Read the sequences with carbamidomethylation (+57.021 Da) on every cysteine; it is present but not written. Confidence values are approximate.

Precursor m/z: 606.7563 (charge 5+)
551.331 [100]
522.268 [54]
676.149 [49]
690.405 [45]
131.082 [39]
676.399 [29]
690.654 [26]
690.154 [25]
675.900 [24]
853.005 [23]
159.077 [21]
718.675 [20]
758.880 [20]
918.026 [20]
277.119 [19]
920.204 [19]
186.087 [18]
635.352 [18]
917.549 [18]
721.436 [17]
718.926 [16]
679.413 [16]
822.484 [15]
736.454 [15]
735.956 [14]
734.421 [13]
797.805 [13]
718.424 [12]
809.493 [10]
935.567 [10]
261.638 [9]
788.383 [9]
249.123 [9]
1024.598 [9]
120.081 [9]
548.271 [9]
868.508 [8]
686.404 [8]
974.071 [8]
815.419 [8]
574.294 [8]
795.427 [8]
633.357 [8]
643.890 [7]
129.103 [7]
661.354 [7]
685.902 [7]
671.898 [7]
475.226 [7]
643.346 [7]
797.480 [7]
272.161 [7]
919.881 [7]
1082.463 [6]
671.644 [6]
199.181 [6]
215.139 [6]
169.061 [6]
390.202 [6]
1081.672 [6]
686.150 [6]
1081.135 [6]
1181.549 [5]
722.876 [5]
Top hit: SALGPNVTKITLESFLAWKKRKRQEK via the M+1 peak
Match confidence: probable
Modified residues: none | Formula: C137H230N40O37 | Theoretical neutral mass: 3027.7346 Da | Intensity explained: 27% | From protein: Zinc finger CCCH domain-containing protein 15 (ZC3H15, Q8WU90) | Residues: 241-266 | Species: Homo sapiens | Observed mass: 3028.745 Da (M+1 peak)
Annotated peaks: {"120.081": "immonium F", "129.103": "y1-H2O", "131.082": "a2", "159.077": "b2", "272.161": "b3", "522.268": "b6-H2O", "643.890": "y9++", "679.413": "y10++", "735.956": "y11++", "736.454": "y11++ isotope", "797.480": "y19+++", "809.493": "y12++", "853.005": "y13++", "868.508": "y21+++", "974.071": "y15++", "1024.598": "y16++", "1081.135": "y17++"}

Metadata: The material is from Homo sapiens. The protease used was trypsin. Ions fragmented via HCD.